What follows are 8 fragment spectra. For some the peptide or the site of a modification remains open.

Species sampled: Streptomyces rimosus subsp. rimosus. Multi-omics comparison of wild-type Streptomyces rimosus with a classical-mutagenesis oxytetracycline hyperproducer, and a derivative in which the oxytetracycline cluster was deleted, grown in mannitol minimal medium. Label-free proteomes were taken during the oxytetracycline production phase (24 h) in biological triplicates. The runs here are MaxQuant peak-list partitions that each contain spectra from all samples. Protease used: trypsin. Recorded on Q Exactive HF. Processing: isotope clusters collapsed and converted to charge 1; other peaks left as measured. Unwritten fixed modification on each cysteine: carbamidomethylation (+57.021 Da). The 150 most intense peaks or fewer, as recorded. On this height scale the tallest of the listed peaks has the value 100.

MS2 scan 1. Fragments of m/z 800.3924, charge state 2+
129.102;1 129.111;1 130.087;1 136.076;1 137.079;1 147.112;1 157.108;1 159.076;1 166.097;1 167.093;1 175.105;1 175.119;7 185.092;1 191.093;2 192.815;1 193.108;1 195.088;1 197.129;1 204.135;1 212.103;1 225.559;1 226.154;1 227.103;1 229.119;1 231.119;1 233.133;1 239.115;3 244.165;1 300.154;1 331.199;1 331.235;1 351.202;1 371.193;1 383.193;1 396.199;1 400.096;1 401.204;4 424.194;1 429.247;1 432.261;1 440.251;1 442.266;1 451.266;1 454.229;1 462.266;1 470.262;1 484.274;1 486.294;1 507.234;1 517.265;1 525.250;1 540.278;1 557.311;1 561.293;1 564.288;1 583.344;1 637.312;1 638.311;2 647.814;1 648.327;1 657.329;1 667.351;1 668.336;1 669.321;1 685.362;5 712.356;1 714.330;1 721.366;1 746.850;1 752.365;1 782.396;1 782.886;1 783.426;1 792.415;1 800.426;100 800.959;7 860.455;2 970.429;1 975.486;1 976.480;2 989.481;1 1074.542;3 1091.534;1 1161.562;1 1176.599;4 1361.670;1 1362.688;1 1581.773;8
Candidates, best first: no peptide assigned
Neutral mass: 1598.770 Da

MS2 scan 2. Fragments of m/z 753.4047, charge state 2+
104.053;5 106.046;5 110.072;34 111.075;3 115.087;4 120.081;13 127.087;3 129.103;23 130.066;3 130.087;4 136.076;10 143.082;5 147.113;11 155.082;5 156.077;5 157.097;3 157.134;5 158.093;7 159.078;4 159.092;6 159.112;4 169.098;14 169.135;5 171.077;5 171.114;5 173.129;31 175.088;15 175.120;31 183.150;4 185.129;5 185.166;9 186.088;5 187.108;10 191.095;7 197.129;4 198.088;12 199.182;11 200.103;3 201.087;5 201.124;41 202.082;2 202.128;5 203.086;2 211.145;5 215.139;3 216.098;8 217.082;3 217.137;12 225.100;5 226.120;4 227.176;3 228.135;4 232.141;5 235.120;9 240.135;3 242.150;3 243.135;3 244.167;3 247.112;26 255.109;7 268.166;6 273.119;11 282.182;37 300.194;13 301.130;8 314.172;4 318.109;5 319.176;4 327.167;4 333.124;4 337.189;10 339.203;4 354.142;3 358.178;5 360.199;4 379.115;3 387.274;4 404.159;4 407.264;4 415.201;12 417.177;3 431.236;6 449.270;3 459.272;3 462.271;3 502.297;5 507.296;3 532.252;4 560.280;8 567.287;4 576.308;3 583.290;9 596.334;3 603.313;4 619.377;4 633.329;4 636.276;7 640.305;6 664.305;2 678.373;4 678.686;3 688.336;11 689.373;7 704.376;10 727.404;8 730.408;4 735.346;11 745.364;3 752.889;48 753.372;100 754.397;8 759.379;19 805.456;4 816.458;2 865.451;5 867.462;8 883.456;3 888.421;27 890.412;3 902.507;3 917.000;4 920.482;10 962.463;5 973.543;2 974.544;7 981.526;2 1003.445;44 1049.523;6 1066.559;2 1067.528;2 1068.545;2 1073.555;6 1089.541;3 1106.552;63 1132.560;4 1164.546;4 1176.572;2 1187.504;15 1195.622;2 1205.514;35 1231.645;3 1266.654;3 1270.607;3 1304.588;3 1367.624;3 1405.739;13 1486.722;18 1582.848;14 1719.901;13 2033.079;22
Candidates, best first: unidentified
Neutral mass: 1504.795 Da

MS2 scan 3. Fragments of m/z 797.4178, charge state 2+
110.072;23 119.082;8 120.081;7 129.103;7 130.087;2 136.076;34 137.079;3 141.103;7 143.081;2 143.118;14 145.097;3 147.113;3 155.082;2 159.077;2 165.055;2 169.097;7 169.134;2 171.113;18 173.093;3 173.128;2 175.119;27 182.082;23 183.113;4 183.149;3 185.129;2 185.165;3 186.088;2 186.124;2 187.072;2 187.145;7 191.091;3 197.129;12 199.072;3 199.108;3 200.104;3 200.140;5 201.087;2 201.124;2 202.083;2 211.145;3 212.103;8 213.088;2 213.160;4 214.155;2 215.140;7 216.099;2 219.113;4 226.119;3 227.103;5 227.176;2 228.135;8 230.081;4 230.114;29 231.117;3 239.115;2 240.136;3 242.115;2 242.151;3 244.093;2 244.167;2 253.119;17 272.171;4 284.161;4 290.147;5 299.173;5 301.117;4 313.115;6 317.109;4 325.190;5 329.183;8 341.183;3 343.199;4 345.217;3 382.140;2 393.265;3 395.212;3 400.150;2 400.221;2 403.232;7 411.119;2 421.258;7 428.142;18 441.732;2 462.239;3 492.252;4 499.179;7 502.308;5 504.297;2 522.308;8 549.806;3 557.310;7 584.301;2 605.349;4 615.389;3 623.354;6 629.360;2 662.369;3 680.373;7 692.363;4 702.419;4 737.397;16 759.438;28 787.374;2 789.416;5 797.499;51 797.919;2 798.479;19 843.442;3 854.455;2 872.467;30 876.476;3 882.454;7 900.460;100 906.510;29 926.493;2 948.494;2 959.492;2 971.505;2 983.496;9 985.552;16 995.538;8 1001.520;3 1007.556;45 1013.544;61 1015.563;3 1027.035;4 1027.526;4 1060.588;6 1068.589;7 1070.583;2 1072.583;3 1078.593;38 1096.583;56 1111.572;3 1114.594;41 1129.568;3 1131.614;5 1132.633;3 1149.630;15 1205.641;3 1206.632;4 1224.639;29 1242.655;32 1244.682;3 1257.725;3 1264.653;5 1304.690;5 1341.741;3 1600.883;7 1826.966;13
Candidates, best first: no peptide assigned
Neutral mass: 1592.821 Da

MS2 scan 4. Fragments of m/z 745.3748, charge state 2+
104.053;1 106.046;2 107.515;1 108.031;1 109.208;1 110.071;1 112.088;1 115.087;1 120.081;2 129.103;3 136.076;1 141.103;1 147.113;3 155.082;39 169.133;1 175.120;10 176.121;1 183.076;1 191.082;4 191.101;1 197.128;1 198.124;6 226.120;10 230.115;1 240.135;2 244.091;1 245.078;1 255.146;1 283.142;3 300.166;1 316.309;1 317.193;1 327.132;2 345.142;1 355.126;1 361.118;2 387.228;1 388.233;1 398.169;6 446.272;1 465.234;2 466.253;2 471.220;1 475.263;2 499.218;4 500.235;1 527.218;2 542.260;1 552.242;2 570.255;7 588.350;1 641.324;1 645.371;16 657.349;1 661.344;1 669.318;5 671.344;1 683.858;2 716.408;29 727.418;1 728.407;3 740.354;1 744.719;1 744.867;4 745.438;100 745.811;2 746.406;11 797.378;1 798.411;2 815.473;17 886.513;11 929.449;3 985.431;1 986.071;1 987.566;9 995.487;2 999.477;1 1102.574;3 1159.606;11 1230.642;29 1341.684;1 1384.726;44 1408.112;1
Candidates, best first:
  EGGGRM[Oxidation]AVIEEAVR 0.30
Neutral mass: 1488.735 Da
Ions assigned: 716.41 y6 | 815.47 y7 | 886.51 y8 | 175.12 y1 | 176.12 y1 13C | 999.48 b10-17 | 244.09 b3 | 112.09 imm R-17 | 500.24 b10-17^2 | 104.05 imm M

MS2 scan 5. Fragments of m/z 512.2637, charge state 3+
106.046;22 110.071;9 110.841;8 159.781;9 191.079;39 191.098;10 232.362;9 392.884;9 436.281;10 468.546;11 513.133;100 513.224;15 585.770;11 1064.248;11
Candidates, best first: unassigned
Neutral mass: 1533.769 Da

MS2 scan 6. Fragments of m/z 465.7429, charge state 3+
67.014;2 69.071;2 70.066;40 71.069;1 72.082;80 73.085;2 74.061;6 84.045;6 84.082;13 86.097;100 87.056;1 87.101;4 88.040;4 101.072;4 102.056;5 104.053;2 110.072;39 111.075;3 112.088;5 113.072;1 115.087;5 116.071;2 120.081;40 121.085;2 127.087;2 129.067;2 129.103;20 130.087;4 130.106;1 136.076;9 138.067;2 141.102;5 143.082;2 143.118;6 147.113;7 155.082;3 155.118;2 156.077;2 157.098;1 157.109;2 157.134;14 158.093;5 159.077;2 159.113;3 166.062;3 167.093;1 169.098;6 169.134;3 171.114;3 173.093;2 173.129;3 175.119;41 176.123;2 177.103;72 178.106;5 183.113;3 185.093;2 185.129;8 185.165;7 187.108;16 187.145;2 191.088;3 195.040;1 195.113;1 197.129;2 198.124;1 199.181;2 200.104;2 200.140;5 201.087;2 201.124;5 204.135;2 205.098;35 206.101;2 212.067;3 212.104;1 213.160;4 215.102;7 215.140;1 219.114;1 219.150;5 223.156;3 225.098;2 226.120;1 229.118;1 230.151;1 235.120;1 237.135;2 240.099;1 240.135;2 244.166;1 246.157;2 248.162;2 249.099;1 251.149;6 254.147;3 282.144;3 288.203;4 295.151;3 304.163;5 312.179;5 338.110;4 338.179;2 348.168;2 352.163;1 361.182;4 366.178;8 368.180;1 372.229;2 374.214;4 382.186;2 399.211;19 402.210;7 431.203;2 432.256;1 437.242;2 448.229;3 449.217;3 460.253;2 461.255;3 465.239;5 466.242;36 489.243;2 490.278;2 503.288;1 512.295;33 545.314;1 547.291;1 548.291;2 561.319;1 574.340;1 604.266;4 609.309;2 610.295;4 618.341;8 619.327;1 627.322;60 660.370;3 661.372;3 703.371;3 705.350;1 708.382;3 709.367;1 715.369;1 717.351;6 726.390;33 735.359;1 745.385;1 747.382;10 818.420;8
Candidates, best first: unknown
Neutral mass: 1394.207 Da

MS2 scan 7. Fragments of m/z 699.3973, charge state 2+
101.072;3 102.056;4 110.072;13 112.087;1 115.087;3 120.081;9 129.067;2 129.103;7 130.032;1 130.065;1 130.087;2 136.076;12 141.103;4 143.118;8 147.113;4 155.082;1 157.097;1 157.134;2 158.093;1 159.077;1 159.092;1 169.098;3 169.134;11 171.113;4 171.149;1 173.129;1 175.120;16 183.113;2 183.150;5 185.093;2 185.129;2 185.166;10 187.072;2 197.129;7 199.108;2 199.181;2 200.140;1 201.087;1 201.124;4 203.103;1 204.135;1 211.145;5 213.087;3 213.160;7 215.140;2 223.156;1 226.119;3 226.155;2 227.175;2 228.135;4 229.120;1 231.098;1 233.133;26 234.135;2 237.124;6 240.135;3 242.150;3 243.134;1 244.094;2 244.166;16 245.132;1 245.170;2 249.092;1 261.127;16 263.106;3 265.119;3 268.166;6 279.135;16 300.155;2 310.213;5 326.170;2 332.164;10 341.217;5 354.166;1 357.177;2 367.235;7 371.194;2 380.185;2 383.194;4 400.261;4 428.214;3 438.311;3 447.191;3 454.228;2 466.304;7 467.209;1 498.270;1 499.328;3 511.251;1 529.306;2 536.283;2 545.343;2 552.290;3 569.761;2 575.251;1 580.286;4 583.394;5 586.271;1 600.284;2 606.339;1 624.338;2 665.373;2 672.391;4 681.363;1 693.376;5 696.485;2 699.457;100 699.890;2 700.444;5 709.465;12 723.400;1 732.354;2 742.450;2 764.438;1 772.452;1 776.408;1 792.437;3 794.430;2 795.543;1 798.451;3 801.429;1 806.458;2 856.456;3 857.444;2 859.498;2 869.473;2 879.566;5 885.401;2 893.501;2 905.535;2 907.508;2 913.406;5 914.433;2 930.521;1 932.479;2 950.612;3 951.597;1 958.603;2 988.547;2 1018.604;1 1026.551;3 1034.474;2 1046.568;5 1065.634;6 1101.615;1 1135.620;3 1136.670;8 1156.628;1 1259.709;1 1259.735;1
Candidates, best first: not identified
Neutral mass: 1396.780 Da

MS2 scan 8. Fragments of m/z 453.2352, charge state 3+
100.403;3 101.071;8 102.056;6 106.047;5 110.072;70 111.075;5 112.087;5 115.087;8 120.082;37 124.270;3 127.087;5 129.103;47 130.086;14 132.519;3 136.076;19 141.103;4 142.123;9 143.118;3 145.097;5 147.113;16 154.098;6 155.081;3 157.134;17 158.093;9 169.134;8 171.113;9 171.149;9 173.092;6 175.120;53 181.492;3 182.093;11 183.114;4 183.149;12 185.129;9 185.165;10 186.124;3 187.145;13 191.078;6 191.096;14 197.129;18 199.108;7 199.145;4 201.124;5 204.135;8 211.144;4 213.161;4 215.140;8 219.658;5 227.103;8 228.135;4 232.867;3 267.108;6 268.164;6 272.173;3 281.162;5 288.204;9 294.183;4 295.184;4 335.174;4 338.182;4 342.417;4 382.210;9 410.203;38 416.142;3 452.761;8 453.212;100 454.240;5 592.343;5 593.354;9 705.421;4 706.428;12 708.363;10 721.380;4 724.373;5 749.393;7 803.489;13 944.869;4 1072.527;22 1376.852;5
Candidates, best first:
  LTAPGGHFLEMGK 0.95
Mods: none | From protein: Phenolphthiocerol synthesis polyketide synthase type I Pks15/1 (SRIMR7_01770, A0ABY3YSI8) | Neutral mass: 1356.684 Da | Residues the ladder does not order: L1-T2, P4-H7, F8-E10
Ions assigned: 110.07 imm H | 129.10 y1-18 | 120.08 imm F | 1072.53 y10 | 197.13 b2-18 | 147.11 y1 | 130.09 y1-17 | 187.15 a2 | 215.14 b2 | 204.14 y2 | 268.16 b3-18 | 102.06 imm E | 111.08 imm H 13C | 724.37 y6 | 335.17 y3 | 186.12 y2-18